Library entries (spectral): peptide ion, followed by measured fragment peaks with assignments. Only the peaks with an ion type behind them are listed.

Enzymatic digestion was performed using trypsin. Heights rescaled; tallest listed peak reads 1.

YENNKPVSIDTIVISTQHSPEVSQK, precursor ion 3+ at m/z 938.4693
136.081 0.50 a1
265.122 0.94 a2
293.112 0.28 b2
312.152 0.21 int IDT-H2O
326.169 0.23 int PEV
330.167 0.22 int IDT
362.198 0.30 y3
413.200 0.24 int SPEV
429.233 0.27 int DTIV
454.197 0.18 int STQH
461.265 0.31 y4
512.259 0.40 int PVSID
521.190 0.21 b4
631.293 0.19 b11 2+
687.361 1.00 y6
756.371 0.26 y7-H2O
774.395 0.40 y7
893.436 0.23 y8-H2O
911.472 0.27 y8
932.435 0.18 b8
1022.465 0.19 y9-NH3
1227.616 0.24 y11
1340.653 0.16 y12
1439.716 0.25 y13
ID confidence: 99%

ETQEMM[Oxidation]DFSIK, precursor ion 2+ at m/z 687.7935
120.085 0.31 F immonium
130.089 0.69 y1-NH3
147.117 0.48 y1
203.106 0.31 a2
213.087 0.52 b2-H2O
242.191 0.24 y2-H2O
260.201 0.41 y2
341.153 0.66 b3-H2O
347.225 0.39 y3
394.112 0.34 int MM[Oxidation]D
410.141 0.34 int M[Oxidation]DF
494.294 1.00 y4
609.332 0.46 y5
756.360 0.59 y6
823.411 0.63 y7-CH4SO
887.370 0.31 y7
952.446 0.45 y8-CH4SO
1016.458 0.32 y8
ID confidence: 85%
Also possible: ETQEM[Oxidation]MDFSIK 10%

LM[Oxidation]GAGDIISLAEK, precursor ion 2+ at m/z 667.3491
258.150 1.00 y2-H2O
261.130 0.79 b2
347.201 0.82 y3
543.232 0.63 b6-H2O
547.310 0.63 y5
610.330 0.51 b7-CH4SO
660.414 0.31 y6
674.330 0.36 b7
773.469 0.36 y7
1016.546 0.31 y10
1055.549 0.31 y11-H2O
1073.575 0.51 y11
ID confidence: 99%